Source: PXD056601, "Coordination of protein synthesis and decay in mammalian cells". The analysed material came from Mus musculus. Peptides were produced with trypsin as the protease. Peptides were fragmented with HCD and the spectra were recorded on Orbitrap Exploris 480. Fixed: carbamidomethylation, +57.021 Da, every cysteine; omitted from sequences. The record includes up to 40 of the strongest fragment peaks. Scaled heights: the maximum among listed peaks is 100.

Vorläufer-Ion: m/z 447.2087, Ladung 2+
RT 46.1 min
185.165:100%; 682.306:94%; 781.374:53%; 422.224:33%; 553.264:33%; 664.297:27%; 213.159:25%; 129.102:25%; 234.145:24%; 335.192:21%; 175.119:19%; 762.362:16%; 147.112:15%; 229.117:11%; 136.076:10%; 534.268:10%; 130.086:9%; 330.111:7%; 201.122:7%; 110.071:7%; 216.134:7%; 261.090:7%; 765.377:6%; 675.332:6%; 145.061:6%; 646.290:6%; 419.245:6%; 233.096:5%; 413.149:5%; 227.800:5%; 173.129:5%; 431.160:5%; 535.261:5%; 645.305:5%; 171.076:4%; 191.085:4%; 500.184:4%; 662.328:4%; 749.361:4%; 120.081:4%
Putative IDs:
1. SGSQDMLR - 90%
Mods: none | Elemental formula: C34H60N12O14S | Error: -4.9 ppm | Intensity explained: 8% | Bonds covered: 5 of 7 | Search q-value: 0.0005 | Protein match: Maestro heat-like repeat-containing protein family member 1 (Mroh1, E0CZ22) | Neutral mass: 892.403 Da
Marked peaks: b2 (145.06), y1 (175.12), y3 (419.25), y4 (534.27), y5-NH3 (645.31), y5 (662.33), y6 (749.36)
Apparently also in the isolation window: IVEMSTSK, 2+, precursor 447.73. Ions: y1 (147.11), b2 (213.16), y2 (234.15), y3 (335.19), y4 (422.22), y5 (553.26), y6 (682.31), y7 (781.37)